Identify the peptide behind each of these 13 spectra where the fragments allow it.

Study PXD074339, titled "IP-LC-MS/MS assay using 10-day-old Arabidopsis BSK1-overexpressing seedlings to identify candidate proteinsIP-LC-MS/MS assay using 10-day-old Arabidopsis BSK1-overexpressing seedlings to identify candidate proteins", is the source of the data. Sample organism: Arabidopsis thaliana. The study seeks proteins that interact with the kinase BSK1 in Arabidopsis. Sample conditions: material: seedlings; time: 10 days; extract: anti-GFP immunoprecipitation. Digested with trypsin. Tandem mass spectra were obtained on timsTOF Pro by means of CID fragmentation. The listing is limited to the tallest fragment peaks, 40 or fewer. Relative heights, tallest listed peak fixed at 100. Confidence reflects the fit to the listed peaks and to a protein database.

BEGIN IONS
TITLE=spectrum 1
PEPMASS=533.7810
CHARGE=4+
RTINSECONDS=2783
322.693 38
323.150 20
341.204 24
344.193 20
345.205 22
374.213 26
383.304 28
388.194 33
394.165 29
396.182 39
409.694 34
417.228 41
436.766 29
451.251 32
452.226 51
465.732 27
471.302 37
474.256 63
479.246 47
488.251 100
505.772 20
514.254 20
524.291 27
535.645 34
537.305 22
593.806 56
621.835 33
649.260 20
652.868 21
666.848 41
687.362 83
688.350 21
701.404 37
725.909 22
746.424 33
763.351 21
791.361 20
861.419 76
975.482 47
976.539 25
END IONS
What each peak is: y_6 = 687.36; y_8(2+) +FL = 474.26; b_8 = 791.36; b_8(2+) = 396.18; b_10 +AL = 975.48; b_10(2+) = 488.25; b_13(2+) +PIF = 666.85; y_4-NH3 = 452.23; int QGH = 323.15; int LPIF = 471.30
Rank 1: (cam)-GDGGGRPHALPIFLFAQGHK - less likely / GDGGGRPH(cam)ALPIFLFAQGHK - less likely
The doubt is over which residue is modified.

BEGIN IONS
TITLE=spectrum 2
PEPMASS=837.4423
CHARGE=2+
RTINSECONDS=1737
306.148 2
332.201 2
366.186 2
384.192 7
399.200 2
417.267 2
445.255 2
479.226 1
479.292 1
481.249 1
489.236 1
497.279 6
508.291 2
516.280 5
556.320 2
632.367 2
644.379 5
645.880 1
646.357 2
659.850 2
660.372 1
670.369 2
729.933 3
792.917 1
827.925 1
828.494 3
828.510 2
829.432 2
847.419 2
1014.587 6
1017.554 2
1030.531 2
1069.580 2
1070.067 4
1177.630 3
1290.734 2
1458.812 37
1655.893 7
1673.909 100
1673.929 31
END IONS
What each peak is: y_5 = 516.28; y_6 +K = 644.38; y_8 +LA = 828.49; y_11 +YGE = 1177.63; y_12 +L = 1290.73; y_14 +PA = 1458.81; b_4 = 384.19; b_5 +L = 497.28; b_10 = 1030.53; b_4-H2O = 366.19; precursor = 1673.91
Rank 1: TNPALYGELAKGQSPK - highly likely

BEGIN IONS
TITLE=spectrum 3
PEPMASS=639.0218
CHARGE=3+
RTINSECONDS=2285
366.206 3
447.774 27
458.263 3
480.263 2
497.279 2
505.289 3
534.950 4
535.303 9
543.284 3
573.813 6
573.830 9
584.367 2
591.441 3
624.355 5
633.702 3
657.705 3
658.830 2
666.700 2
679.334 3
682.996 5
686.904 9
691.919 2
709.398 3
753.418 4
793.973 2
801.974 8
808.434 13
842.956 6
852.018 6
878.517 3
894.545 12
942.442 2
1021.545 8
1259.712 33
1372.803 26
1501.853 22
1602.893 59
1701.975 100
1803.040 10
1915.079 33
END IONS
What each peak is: y_6 = 584.37; y_9 +PGR = 894.55; y_9(2+) = 447.77; y_10(2+) +D = 505.29; y_11(2+) +H = 573.81; y_12 +I = 1259.71; y_13 +I = 1372.80; y_13(2+) = 686.90; y_14 +E = 1501.85; y_15 +T = 1602.89; y_16 +V = 1701.98; b_5 = 543.28; b_9 = 1021.55; precursor = 1915.08
Rank 1: (cam)-GVVTEIIHDPGRGAPLAR - less likely

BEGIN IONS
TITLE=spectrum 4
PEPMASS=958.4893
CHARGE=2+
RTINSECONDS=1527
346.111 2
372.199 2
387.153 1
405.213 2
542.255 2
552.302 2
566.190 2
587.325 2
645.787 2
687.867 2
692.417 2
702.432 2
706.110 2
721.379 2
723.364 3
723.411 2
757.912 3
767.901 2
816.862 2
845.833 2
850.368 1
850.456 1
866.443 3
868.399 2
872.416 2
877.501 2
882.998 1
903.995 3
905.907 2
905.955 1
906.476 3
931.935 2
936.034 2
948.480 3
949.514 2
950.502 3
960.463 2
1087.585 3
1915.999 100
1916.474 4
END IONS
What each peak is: y_9 = 1087.59; y_14(2+) = 850.46; y_15-H2O(2+) = 905.96; y_15-NH3(2+) = 906.48; b_8-H2O = 868.40
Rank 1: SEEQLLEGGDRELQK(cam)K - less likely / SEEQLLEGGDRE(cam)LQKK - less likely / SEEQLLEGGD(cam)RELQKK - less likely
The doubt is over which residue is modified.

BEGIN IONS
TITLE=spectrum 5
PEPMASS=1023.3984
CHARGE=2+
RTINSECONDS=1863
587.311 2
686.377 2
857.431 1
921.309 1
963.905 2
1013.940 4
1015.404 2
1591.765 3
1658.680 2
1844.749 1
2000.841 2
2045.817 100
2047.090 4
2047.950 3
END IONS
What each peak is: y_5 = 587.31; y_6 +V = 686.38; y_14 = 1658.68; y_16 +GE = 1844.75
Rank 1: (cam)-SGGEGEC(cam)YMC(cam)GDVGHFAR - less likely / SGGEGEC(cam)YM(cam)C(cam)GDVGHFAR - less likely
The doubt is over which residue is modified.

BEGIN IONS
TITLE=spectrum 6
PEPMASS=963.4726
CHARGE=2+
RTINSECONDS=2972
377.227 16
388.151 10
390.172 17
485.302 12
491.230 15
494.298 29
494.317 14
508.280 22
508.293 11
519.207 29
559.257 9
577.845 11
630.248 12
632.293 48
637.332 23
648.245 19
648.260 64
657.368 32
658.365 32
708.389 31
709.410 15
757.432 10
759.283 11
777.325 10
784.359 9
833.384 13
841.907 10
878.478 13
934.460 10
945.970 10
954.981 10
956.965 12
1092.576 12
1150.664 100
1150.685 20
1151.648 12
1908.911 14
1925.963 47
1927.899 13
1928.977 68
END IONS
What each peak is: y_4 = 508.29; y_5 +E = 637.33; y_8 +AVA = 878.48; b_4 = 519.21; b_5 +I = 632.29
Rank 1: (cam)-AVC(cam)MISNNTAVAEVFSR - less likely

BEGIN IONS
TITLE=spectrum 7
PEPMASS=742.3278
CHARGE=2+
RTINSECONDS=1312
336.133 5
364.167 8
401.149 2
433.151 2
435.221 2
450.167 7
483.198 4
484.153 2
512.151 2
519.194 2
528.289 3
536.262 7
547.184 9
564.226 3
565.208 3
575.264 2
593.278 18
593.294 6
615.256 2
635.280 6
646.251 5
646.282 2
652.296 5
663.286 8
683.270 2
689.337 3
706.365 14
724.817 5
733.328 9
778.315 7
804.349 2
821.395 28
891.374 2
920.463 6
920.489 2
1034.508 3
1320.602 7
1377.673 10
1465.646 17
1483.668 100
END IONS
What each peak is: y_3 +C(cam)GK = 364.17; y_5 +TA = 536.26; y_6 +G = 593.28; y_7 +L = 706.37; y_8 +D = 821.40; y_9 +V = 920.46; y_10 +N = 1034.51; y_13 +N(deam)GN = 1320.60; b_4 = 450.17; b_6 +NV = 663.29; b_7 +D = 778.32; y_6-H2O = 575.26; y_7-NH3 = 689.34; y_13-NH3(2+) = 652.30; b_5-NH3 = 547.18; b_6-NH3 = 646.25; precursor-H2O(2+) = 733.33; precursor = 1483.67; int N(deam)GNN = 401.15
Rank 1: YN(deam)GNNVDLGTAC(cam)GK - almost certain

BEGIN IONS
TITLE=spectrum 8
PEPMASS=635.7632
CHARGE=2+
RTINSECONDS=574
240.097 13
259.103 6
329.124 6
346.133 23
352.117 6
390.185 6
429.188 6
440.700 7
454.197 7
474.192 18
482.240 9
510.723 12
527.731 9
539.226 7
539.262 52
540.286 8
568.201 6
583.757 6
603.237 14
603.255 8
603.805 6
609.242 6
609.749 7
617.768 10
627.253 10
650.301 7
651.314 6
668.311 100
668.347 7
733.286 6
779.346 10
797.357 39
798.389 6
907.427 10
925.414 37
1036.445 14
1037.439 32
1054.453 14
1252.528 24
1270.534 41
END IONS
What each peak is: none made
Rank 1: unassigned

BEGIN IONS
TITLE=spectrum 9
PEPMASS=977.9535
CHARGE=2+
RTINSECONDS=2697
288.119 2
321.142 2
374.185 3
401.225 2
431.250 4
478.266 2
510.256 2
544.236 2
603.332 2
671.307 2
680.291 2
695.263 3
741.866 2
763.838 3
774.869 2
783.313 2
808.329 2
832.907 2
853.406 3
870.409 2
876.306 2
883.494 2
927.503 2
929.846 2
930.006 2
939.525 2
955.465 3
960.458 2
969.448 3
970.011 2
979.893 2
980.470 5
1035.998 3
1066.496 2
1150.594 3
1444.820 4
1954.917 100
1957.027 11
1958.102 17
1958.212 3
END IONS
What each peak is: none made
Rank 1: no confident match

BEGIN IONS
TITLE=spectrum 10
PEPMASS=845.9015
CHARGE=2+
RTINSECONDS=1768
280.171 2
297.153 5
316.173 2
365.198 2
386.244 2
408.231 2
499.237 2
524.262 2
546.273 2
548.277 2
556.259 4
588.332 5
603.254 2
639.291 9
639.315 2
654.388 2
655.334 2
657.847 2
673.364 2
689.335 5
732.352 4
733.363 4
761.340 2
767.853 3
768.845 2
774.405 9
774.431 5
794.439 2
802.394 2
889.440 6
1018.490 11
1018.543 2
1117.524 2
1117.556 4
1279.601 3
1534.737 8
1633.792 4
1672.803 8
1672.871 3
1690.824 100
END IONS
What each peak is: none made
Rank 1: not identified

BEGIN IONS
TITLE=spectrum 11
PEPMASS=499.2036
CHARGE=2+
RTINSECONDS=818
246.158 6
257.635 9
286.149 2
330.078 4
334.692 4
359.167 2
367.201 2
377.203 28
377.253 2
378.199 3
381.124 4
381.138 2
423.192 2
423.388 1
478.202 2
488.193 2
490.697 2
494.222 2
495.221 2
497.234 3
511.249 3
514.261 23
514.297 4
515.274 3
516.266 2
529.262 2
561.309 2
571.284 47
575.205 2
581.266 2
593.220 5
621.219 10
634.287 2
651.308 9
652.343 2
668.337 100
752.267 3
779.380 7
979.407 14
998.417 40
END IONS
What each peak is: y_2 +AR = 246.16; y_3 +M = 377.20; y_4 +H = 514.26; y_4(2+) = 257.64; y_5 +G = 571.28; y_5(2+) = 286.15; y_6 +P = 668.34; b_3 +C(pyrocam)GE = 330.08; b_6 +PGH = 621.22; b_7 +M = 752.27; y_4-NH3 = 497.23; y_6-NH3 = 651.31; y_7-H2O = 779.38; a_6 = 593.22; precursor-NH3(2+) = 490.70; int PGHMA = 494.22
Rank 1: C(pyrocam)GEPGHMAR - more likely than not

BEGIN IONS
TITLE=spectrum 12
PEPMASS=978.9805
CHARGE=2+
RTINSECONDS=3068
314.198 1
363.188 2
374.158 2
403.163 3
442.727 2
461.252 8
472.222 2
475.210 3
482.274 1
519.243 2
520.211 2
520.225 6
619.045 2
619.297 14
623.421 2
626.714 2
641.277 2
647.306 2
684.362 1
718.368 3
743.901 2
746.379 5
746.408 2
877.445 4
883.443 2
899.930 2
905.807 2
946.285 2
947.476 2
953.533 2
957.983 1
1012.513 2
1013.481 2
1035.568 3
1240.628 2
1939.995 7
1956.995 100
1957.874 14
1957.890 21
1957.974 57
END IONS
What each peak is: y_4 = 461.25; y_7 +GID = 746.38; y_8 +H = 883.44; y_9 +E = 1012.51; b_3 +(cam)-FWE = 520.23; b_4 +V = 619.30; b_5 +V = 718.37; a_2 = 363.19
Rank 1: (cam)-FWEVVNLEHGIDQTGR - about even

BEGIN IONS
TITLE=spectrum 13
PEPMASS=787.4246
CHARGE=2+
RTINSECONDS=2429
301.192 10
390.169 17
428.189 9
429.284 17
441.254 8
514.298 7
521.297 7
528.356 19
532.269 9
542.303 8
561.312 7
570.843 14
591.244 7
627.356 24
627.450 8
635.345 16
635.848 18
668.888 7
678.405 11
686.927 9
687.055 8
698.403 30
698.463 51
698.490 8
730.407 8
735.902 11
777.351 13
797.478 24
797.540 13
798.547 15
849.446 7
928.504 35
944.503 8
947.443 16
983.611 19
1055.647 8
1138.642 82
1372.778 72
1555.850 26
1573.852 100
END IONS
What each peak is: y_3 +PGK = 301.19; y_4 +K = 429.28; y_5 +V = 528.36; y_7 +AV = 698.46; y_8 +V = 797.54; y_9 +W = 983.61; y_12 +PEY = 1372.78; y_13(2+) +S = 730.41; b_4 = 428.19; b_5 +Y = 591.24; b_8 +WVA = 947.44; precursor = 1573.85; int PEY = 390.17
Rank 1: (cam)-GSPEYWVAVVKPGK - highly likely